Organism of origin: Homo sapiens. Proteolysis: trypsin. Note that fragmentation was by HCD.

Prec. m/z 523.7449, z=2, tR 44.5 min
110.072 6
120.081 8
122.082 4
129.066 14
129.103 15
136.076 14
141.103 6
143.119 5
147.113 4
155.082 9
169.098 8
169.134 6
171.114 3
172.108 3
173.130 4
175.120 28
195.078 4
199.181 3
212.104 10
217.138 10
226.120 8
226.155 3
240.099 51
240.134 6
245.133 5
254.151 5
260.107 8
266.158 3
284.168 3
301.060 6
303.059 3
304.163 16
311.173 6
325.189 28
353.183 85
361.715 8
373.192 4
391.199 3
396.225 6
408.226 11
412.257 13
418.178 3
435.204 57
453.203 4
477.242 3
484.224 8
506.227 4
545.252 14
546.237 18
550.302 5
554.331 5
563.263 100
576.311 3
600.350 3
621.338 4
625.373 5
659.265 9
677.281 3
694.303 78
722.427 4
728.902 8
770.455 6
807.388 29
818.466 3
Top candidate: [Gln->pyro-Glu]-QQLMQMER
Reliability: 0.99
Modified residues: cyclisation to pyroglutamate on the N-terminus
Formula: C42H71N13O14S2
Monoisotopic mass: 1045.4685 Da
Mass error: +6.5 ppm
Explained intensity: 68%
Backbone bonds with an ion: 6 of 7
Protein: Protein bicaudal D homolog 2 (BICD2, Q8TD16)
Residues: 350-357
Residues the ladder does not order: Q1-Q2
Matched peaks:
110.072 6 ?
120.081 8 ?
122.082 4 ?
129.066 14 ?
129.103 15 ?
136.076 14 ?
141.103 6 ?
143.119 5 ?
147.113 4 ?
155.082 9 ?
169.098 8 ?
169.134 6 ?
171.114 3 ?
172.108 3 ?
173.130 4 ?
175.120 28 y1
195.078 4 ?
199.181 3 ?
212.104 10 a2
217.138 10 int. LM-CO
226.120 8 ?
226.155 3 ?
240.099 51 b2
240.134 6 ?
245.133 5 int. LM
254.151 5 ?
260.107 8 int. MQ
266.158 3 ?
284.168 3 ?
301.060 6 ?
303.059 3 ?
304.163 16 y2
311.173 6 ?
325.189 28 a3
353.183 85 b3
361.715 8 ?
373.192 4 int. QLM
391.199 3 ?
396.225 6 ?
408.226 11 ?
412.257 13 ?
418.178 3 y3-NH3
435.204 57 y3
453.203 4 ?
477.242 3 ?
484.224 8 b4
506.227 4 ?
545.252 14 y4-H2O
546.237 18 y4-NH3
550.302 5 ?
554.331 5 ?
563.263 100 y4
576.311 3 ?
600.350 3 ?
621.338 4 ?
625.373 5 ?
659.265 9 ?
677.281 3 y5-NH3
694.303 78 y5
722.427 4 ?
728.902 8 ?
770.455 6 ?
807.388 29 y6
818.466 3 ?